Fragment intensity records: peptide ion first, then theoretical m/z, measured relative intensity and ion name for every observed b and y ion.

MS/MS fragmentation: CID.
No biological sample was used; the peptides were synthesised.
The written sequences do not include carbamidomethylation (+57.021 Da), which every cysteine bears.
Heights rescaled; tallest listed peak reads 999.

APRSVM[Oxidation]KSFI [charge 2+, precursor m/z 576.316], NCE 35
169.0972;8 [b2] 256.1530;1 [b5(2+)] 279.1703;147 [y2] 325.1983;80 [b3] 366.2024;44 [y3] 370.7042;6 [y6(2+)] 393.7182;218 [b7(2+)] 412.2303;23 [b4]
414.2202;17 [y7(2+)] 437.2342;521 [b8(2+)] 492.2708;75 [y8(2+)] 494.2973;150 [y4] 510.7684;999 [b9(2+)] 511.2987;446 [b5] 540.7972;87 [y9(2+)] 641.3327;45 [y5]
658.3341;427 [b6] 740.4011;9 [y6] 786.4291;522 [b7] 827.4332;24 [y7] 873.4611;148 [b8] 983.5342;9 [y8] 1020.5295;17 [b9]

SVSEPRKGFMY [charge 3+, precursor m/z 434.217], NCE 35
182.0812;28 [y1] 187.1077;62 [b2] 274.1397;2 [b3] 313.1216;1 [y2] 323.1569;1 [y5(2+)] 392.7192;1 [b7(2+)] 401.2074;3 [y6(2+)] 403.1823;11 [b4]
421.2299;1 [b8(2+)] 449.7338;121 [y7(2+)] 460.1901;1 [y3] 494.7642;1 [b9(2+)] 500.2351;1 [b5] 514.2551;5 [y8(2+)] 517.2115;1 [y4] 557.7711;999 [y9(2+)]
560.2844;24 [b10(2+)] 607.3054;4 [y10(2+)] 645.3065;1 [y5] 656.3362;1 [b6] 801.4076;1 [y6] 841.4526;1 [b8] 898.4604;1 [y7]

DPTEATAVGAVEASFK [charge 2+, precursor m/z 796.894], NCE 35
294.1812;48 [y2] 314.1347;43 [b3] 381.2133;108 [y3] 443.1772;81 [b4] 452.2504;92 [y4] 454.2478;46 [y9(2+)] 514.2144;149 [b5] 540.2902;52 [y11(2+)]
581.2930;153 [y5] 615.2620;201 [b6] 640.3301;101 [y13(2+)] 680.3614;205 [y6] 686.2991;284 [b7] 690.8539;202 [y14(2+)] 751.3985;447 [y7] 785.3676;674 [b8]
808.4199;999 [y8] 842.3890;236 [b9] 907.4883;679 [y9] 913.4261;213 [b10] 978.5255;357 [y10] 1012.4946;128 [b11] 1079.5731;380 [y11] 1141.5371;58 [b12]
1150.6102;251 [y12] 1212.5742;93 [b13] 1279.6528;69 [y13] 1299.6063;58 [b14] 1380.7006;27 [y14] 1446.6747;117 [b15]

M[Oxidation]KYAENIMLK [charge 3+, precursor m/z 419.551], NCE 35
147.1128;157 [y1] 196.1223;12 [y3(2+)] 252.6644;6 [y4(2+)] 260.1969;278 [y2] 276.1376;16 [b2] 309.6858;41 [y5(2+)] 320.1440;59 [b5(2+)] 374.2071;999 [y6(2+)]
377.1654;124 [b6(2+)] 391.2374;289 [y3] 409.7257;134 [y7(2+)] 433.7075;101 [b7(2+)] 439.2010;31 [b3] 491.2573;144 [y8(2+)] 499.2277;701 [b8(2+)] 504.3214;21 [y4]
510.2381;38 [b4] 555.3048;684 [y9(2+)] 555.7698;438 [b9(2+)] 618.3643;47 [y5] 639.2807;10 [b5] 753.3236;21 [b6] 981.5074;11 [y8] 997.4482;8 [b8]

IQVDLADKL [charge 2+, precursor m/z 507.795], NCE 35
242.1499;401 [b2] 260.1969;45 [y2] 280.1761;1 [y5(2+)] 337.6896;1 [y6(2+)] 341.2183;102 [b3] 375.2238;46 [y3] 387.2238;2 [y7(2+)] 442.2478;136 [b8(2+)]
446.2609;77 [y4] 451.2531;76 [y8(2+)] 456.2453;42 [b4] 559.3450;79 [y5] 569.3293;61 [b5] 640.3665;54 [b6] 674.3719;286 [y6] 755.3934;119 [b7]
773.4404;999 [y7] 883.4883;67 [b8] 901.4989;61 [y8]

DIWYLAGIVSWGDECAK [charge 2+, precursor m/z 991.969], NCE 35
378.1806;63 [y3] 415.1976;42 [b3] 507.2232;72 [y4] 526.2293;10 [y9(2+)] 578.2609;44 [b4] 611.2820;10 [y11(2+)] 622.2501;121 [y5] 679.2715;472 [y6]
691.3450;77 [b5] 703.3427;10 [y13(2+)] 762.3821;209 [b6] 819.4036;210 [b7] 865.3509;451 [y7] 877.9140;62 [y15(2+)] 932.4876;569 [b8] 934.4560;120 [y16(2+)]
952.3829;999 [y8] 1031.5560;470 [b9] 1051.4513;689 [y9] 1118.5880;242 [b10] 1164.5354;113 [y10] 1221.5569;378 [y11] 1292.5940;229 [y12] 1304.6674;48 [b11]
1361.6888;97 [b12] 1405.6780;82 [y13] 1476.7158;19 [b13] 1568.7413;25 [y14] 1605.7584;52 [b14] 1754.8207;7 [y15] 1765.7891;16 [b15] 1836.8262;18 [b16]

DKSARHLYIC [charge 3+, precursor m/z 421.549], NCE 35
166.0842;1 [b3(2+)] 179.0485;179 [y1] 244.1292;2 [b2] 279.6534;1 [b5(2+)] 292.1326;57 [y2] 331.1612;1 [b3] 348.1828;15 [b6(2+)] 353.1731;9 [y5(2+)]
402.1983;3 [b4] 404.7249;61 [b7(2+)] 431.2236;1 [y6(2+)] 455.1959;9 [y3] 466.7422;1 [y7(2+)] 486.2565;344 [b8(2+)] 510.2582;14 [y8(2+)] 542.7985;999 [b9(2+)]
568.2800;3 [y4] 695.3583;1 [b6] 705.3389;1 [y5] 808.4424;2 [b7] 861.4399;1 [y6] 932.4771;1 [y7] 971.5057;3 [b8] 1019.5091;1 [y8]

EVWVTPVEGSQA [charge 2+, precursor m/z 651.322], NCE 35
218.1135;13 [y2] 229.1183;15 [b2] 305.1456;5 [y3] 362.1670;26 [y4] 415.1976;82 [b3] 491.2096;199 [y5] 514.2660;341 [b4] 590.2780;20 [y6]
615.3137;999 [b5] 687.3308;739 [y7] 712.3665;11 [b6] 788.3785;394 [y8] 811.4349;176 [b7] 887.4469;55 [y9] 940.4775;72 [b8] 997.4989;13 [b9]
1073.5262;2 [y10] 1084.5310;51 [b10] 1212.5895;7 [b11]

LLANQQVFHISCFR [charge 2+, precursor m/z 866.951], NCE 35
298.2125;11 [b3] 322.1874;27 [y2] 412.2554;39 [b4] 482.2180;151 [y3] 526.2878;17 [b9(2+)] 533.2686;20 [y8(2+)] 540.3140;96 [b5] 569.2501;754 [y4]
597.2979;90 [y9(2+)] 626.3458;26 [b11(2+)] 661.3271;53 [y10(2+)] 668.3726;92 [b6] 682.3341;607 [y5] 706.3612;16 [b12(2+)] 718.3486;258 [y11(2+)] 753.8672;693 [y12(2+)]
767.4410;99 [b7] 810.4092;241 [y13(2+)] 819.3930;908 [y6] 914.5094;44 [b8] 966.4614;999 [y7] 1051.5684;290 [b9] 1065.5299;392 [y8] 1164.6523;479 [b10]
1193.5884;319 [y9] 1251.6844;79 [b11] 1321.6470;78 [y10] 1411.7151;21 [b12] 1435.6899;71 [y11] 1506.7271;53 [y12] 1558.7834;84 [b13]

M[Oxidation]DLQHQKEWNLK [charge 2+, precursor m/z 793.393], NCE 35
260.1969;39 [y2] 263.0696;45 [b2] 374.2398;75 [y3] 376.1537;93 [b3] 385.1685;11 [b6(2+)] 409.2320;4 [y6(2+)] 449.2160;6 [b7(2+)] 473.2613;10 [y7(2+)]
504.2122;74 [b4] 541.7907;60 [y8(2+)] 560.3191;284 [y4] 605.8200;29 [y9(2+)] 606.7770;17 [b9(2+)] 641.2712;130 [b5] 662.3621;999 [y10(2+)] 663.7984;112 [b10(2+)]
689.3617;190 [y5] 719.8755;36 [y11(2+)] 720.3405;351 [b11(2+)] 769.3298;156 [b6] 817.4567;149 [y6] 897.4247;98 [b7] 945.5153;141 [y7] 1026.4673;82 [b8]
1082.5741;305 [y8] 1210.6327;51 [y9] 1212.5466;89 [b9] 1323.7168;7 [y10] 1326.5896;75 [b10] 1438.7438;2 [y11] 1439.6736;26 [b11]

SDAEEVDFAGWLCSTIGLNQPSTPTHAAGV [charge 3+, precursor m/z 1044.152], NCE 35
317.1819;8 [y4] 377.1981;5 [y8(2+)] 403.1460;22 [b4] 454.2408;21 [y5] 469.2405;68 [y10(2+)] 532.1885;34 [b5] 533.2698;22 [y11(2+)] 555.2885;15 [y6]
590.2913;80 [y12(2+)] 631.2570;203 [b6] 646.8333;40 [y13(2+)] 652.3413;250 [y7] 675.3441;221 [y14(2+)] 731.8860;47 [y15(2+)] 746.2839;142 [b7] 753.3890;136 [y8]
782.4099;66 [y16(2+)] 825.9259;115 [y17(2+)] 840.4210;93 [y9] 893.3523;220 [b8] 905.9412;392 [y18(2+)] 937.4738;716 [y10] 962.4833;999 [y19(2+)] 964.3894;398 [b9]
1021.4109;145 [b10] 1055.5229;16 [y20(2+)] 1065.5323;80 [y11] 1119.5522;362 [y22(2+)] 1179.5753;299 [y12] 1193.0864;86 [y23(2+)] 1207.4902;452 [b11] 1292.6593;35 [y13]
1300.1342;45 [y25(2+)] 1320.5742;202 [b12] 1349.6808;185 [y14] 1364.6554;60 [y26(2+)] 1407.6375;18 [b26(2+)] 1429.1768;18 [y27(2+)] 1443.1560;83 [b27(2+)] 1462.7649;35 [y15]
1464.6953;35 [y28(2+)] 1480.6050;72 [b13] 1507.1853;56 [b29(2+)] 1522.2087;6 [y29(2+)] 1563.8125;29 [y16] 1567.6370;38 [b14] 1650.8446;21 [y17] 1668.6846;34 [b15]
1781.7687;77 [b16] 1810.8752;4 [y18] 1838.7902;55 [b17] 1951.8743;70 [b18]

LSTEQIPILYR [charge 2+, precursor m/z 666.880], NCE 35
201.1234;4 [b2] 302.1711;3 [b3] 331.2052;4 [y5(2+)] 338.1823;95 [y2] 431.2137;38 [b4] 451.2664;108 [y3] 516.2979;13 [y8(2+)] 559.2722;136 [b5]
564.3504;26 [y4] 566.8217;157 [y9(2+)] 610.3377;43 [y10(2+)] 661.4032;999 [y5] 672.3563;26 [b6] 769.4091;14 [b7] 774.4872;277 [y6] 882.4931;55 [b8]
902.5458;244 [y7] 995.5771;58 [b9] 1031.5884;67 [y8] 1132.6361;45 [y9] 1158.6405;43 [b10] 1219.6681;10 [y10]